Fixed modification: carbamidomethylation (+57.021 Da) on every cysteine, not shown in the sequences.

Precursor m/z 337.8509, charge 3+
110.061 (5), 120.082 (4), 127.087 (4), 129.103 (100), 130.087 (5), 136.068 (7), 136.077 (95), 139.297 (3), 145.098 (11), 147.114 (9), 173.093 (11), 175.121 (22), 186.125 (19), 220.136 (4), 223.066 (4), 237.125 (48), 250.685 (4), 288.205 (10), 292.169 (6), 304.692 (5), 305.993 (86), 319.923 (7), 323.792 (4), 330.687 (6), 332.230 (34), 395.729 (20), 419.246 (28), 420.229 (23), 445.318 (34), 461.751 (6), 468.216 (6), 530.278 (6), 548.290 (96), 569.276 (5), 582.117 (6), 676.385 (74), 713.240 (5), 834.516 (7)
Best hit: ATYKEMIR - 0.99
Modified residues: none
Formula: C44H74N12O13S
Theoretical neutral mass: 1010.5219 Da
Matched intensity: 47%
Bonds covered: 6 of 7
From protein: Receptor-type tyrosine-protein phosphatase U (PTPRU, Q92729)
Taxon: Homo sapiens
Stretches of unproven order: A1-T2
Peaks accounted for:
548.290: y4
136.077: Y immonium
676.385: y5
419.246: y3
420.229: y6 2+
175.121: y1
173.093: b2
145.098: a2
288.205: y2
292.169: YK internal
530.278: y4-H2O
461.751: y7-H2O 2+

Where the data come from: This one is from Homo sapiens. The peptides result from digestion with trypsin. The data were collected using HCD fragmentation.